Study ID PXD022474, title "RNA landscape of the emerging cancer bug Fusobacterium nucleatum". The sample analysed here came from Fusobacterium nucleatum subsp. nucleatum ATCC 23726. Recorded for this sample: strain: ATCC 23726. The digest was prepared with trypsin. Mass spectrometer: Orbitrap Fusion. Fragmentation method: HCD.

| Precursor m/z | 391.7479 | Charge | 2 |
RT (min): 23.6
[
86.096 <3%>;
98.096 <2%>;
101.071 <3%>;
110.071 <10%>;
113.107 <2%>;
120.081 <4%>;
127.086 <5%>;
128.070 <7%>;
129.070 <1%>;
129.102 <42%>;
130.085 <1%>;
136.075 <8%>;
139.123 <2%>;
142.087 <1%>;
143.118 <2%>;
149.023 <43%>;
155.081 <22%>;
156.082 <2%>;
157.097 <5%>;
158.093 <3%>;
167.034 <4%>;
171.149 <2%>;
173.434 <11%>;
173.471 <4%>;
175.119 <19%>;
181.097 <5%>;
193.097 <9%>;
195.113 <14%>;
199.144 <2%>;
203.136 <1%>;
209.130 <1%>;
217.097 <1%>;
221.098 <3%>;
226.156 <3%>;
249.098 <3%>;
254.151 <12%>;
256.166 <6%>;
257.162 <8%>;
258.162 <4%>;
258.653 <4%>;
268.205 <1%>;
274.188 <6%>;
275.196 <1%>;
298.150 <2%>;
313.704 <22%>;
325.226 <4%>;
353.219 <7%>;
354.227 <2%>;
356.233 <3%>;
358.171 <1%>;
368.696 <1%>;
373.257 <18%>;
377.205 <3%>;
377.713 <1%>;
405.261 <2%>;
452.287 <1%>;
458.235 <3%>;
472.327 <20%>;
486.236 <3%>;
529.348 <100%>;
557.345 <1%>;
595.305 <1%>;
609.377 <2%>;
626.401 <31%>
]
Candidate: GVPGVVVR 0.99
Chemical formula: C35H63N11O9
Backbone bonds with an ion: 6 of 7
Protein match: TonB-dependent receptor plug domain protein (HMPREF0397_0113, D5RA78)
Measured neutral mass: 781.481 Da
What each peak is: int PG-CO 127.086; a2+ 129.102; int PG 155.081; b2+ 157.097; y1-NH3+ 158.093; int VV-CO 171.149; y1+ 175.119; int VV 199.144; a3+ 226.156; b3+ 254.151; int GVV 256.166; y2-NH3+ 257.162; y2+ 274.188; y6++ 313.704; int VPGV 353.219; y3-NH3+ 356.233; y3+ 373.257; int PGVVV 452.287; y4+ 472.327; y5+ 529.348; y6-NH3+ 609.377; y6+ 626.401